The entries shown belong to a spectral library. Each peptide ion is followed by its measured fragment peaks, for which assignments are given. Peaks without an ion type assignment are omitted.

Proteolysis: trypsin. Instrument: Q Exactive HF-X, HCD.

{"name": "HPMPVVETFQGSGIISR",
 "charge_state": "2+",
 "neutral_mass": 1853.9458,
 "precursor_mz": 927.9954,
 "peak_list": [[110.073, 129, "immonium H"], [120.083, 49, "immonium F"], [175.121, 114, "y1"], [186.090, 56, "internal-QG"], [197.131, 43, "internal-PV"], [235.122, 668, "b2"], [348.154, 857, "b3-H2O"], [366.164, 154, "b3"], [745.414, 106, "y14²⁺"], [810.937, 57, "y15²⁺"], [859.460, 69, "y16²⁺"], [918.988, 999, "parent-H2O²⁺"], [964.541, 64, "y9"], [1065.580, 77, "y10"], [1194.629, 94, "y11"], [1293.692, 81, "y12"], [1489.822, 420, "y14"], [1620.864, 141, "y15"]]}
Confidence: 99%

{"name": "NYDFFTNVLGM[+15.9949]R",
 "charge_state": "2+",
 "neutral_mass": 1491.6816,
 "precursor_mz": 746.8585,
 "peak_list": [[120.083, 999, "immonium F"], [136.078, 777, "immonium Y"], [175.122, 272, "y1"], [250.122, 782, "a2"], [278.118, 456, "b2"], [393.146, 340, "b3"], [492.269, 188, "y4"], [705.385, 157, "y6"], [806.433, 330, "y7"], [953.503, 217, "y8"], [1036.576, 176, "y9-CH4SO"], [1100.571, 154, "y9"], [1151.604, 267, "y10-CH4SO"], [1215.597, 243, "y10"]]}
Confidence: 99%

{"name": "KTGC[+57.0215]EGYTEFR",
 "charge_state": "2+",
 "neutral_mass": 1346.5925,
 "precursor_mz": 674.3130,
 "peak_list": [[101.108, 124, "a1"], [102.056, 77, "immonium E"], [120.082, 111, "immonium F"], [158.094, 74, "y1-NH3"], [175.122, 368, "y1"], [212.140, 139, "b2-H2O"], [230.154, 203, "b2"], [305.163, 71, "y2-NH3"], [322.192, 818, "y2"], [451.233, 81, "y3"], [552.275, 127, "y4"], [576.245, 84, "b5"], [665.309, 342, "parent-H2O²⁺"], [665.803, 505, "parent-NH3²⁺"], [715.336, 109, "y5"], [772.374, 419, "y6"], [901.416, 236, "y7"], [1026.436, 235, "b9"], [1061.430, 148, "y8"], [1118.473, 935, "y9"], [1201.477, 102, "y10-H2O"], [1219.519, 999, "y10"]]}
Confidence: 99%

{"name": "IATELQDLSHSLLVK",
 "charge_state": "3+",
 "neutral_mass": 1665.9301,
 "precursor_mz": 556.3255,
 "peak_list": [[101.073, 70, "immonium Q"], [102.057, 65, "immonium E"], [110.073, 101, "immonium H"], [129.104, 333, "y1-H2O"], [130.088, 313, "y1-NH3"], [147.115, 674, "y1"], [155.084, 72, "internal-AT-H2O"], [157.136, 999, "a2"], [173.095, 87, "internal-AT"], [185.131, 735, "b2"], [199.183, 179, "internal-LL-CO"], [203.106, 303, "internal-TE-CO"], [213.090, 74, "internal-TE-H2O"], [227.178, 74, "internal-LL"], [231.101, 578, "internal-TE"], [242.153, 152, "internal-LQ"], [246.185, 287, "y2"], [284.128, 211, "internal-ATE-H2O"], [302.139, 148, "internal-ATE"], [344.186, 125, "internal-TEL"], [357.181, 133, "internal-LQD"], [359.270, 129, "y3"], [397.216, 86, "b4-H2O"], [415.227, 77, "b4"], [559.390, 178, "y5"], [561.327, 111, "y10-H2O²⁺"], [561.822, 226, "y10-NH3²⁺"], [570.335, 156, "y10²⁺"], [626.875, 407, "y11²⁺"], [682.394, 87, "y12-H2O²⁺"], [691.402, 193, "y12²⁺"], [696.452, 161, "y6"], [741.922, 390, "y13²⁺"], [768.434, 173, "y14-H2O²⁺"], [777.440, 252, "y14²⁺"], [783.485, 307, "y7"], [896.575, 147, "y8"], [1011.602, 382, "y9"], [1122.628, 90, "y10-NH3"], [1139.658, 198, "y10"], [1252.740, 105, "y11"]]}
Confidence: 99%